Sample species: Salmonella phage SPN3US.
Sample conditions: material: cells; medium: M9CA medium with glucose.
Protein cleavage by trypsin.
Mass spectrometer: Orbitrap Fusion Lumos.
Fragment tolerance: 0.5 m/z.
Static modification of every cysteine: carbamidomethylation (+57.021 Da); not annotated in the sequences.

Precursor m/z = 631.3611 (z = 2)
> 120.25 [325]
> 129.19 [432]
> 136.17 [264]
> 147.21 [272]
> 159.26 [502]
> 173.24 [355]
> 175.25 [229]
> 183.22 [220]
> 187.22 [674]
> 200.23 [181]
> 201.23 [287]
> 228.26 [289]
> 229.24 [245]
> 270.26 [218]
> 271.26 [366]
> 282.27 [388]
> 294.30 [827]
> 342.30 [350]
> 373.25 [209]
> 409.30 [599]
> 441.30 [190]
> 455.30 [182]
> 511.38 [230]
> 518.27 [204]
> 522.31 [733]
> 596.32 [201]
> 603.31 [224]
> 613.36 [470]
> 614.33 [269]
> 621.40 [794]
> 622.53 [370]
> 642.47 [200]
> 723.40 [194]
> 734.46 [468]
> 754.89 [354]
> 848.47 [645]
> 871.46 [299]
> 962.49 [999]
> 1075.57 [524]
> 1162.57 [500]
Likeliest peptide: VSLNNLVLDFK, probability 99%
Modified residues: none; Theoretical neutral mass: 1260.7078 Da; Mass error: -0.1 ppm; Share of listed intensity explained: 61%; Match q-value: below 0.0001; From protein: Uncharacterized protein (SPN3US_0046, G5DED9); Protein positions: 5-15; Protein's organism: Salmonella phage; Neutral mass: 1260.708 Da; Stretches of unproven order: none
Peak identities: 120.25 [imm F], 129.19 [y1-H2O], 147.21 [y1], 159.26 [a2], 187.22 [b2], 282.27 [b3-H2O], 294.30 [y2], 409.30 [y3], 511.38 [b5-NH3], 522.31 [y4], 603.31 [y5-H2O], 621.40 [y5], 723.40 [b7-NH3], 734.46 [y6], 848.47 [y7], 962.49 [y8], 1075.57 [y9], 1162.57 [y10]